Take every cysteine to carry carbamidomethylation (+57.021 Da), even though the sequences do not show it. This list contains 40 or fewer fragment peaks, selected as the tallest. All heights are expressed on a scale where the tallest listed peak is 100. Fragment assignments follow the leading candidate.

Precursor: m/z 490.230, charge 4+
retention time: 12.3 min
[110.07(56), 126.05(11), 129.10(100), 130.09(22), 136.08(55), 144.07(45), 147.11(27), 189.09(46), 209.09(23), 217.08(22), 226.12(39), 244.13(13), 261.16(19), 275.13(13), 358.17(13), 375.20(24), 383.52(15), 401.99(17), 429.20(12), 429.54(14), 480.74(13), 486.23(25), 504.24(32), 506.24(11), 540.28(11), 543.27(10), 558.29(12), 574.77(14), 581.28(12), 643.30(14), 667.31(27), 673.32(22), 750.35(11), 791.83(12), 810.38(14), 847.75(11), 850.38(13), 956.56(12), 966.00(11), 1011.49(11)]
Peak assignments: 147.11 y1 +K, 261.16 y2 +N, 375.20 y3 +N, 504.24 y4 +E, 667.31 y5 +Y, 506.24 y8^2+ +TDK, 574.77 y9^2+ +H, 383.52 y9^3+, 643.30 y10^2+ +H, 429.20 y10^3+, 750.35 y12^2+ +VD, 543.27 y13^3+ +K, 581.28 y14^3+ +N, 217.08 b2 +DT, 558.29 b5 +NKV, 673.32 b6 +D, 810.38 b7 +H, 129.10 y1-H2O, 130.09 y1-NH3, 244.13 y2-NH3, 358.17 y3-NH3, 486.23 y4-H2O, 540.28 b5-H2O, 189.09 a2, 275.13 int. HH, 110.07 imm. H, 136.08 imm. Y, 429.54 y10^3+ iso1
Shortlist:
* DTNKVDHHTDKYENNK (confidence 99%)
PTMs: none; Monoisotopic mass: 1956.8926 Da; Backbone bonds with an ion: 12 of 15; From protein: Coagulation factor XIII A chain (F13A1, P00488); Protein positions: 59-74; Order taken from the database: D1-T2, T9-K11

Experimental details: The sample material stems from Homo sapiens. Conditions of this sample: clinical group: histologically normal; time: adult; material: platelets; extract: SDS-PAGE gel protein fractionation; method: gel fractionation, LTQ Orbitrap Elite; fraction: 07. Peptide fragmentation: HCD.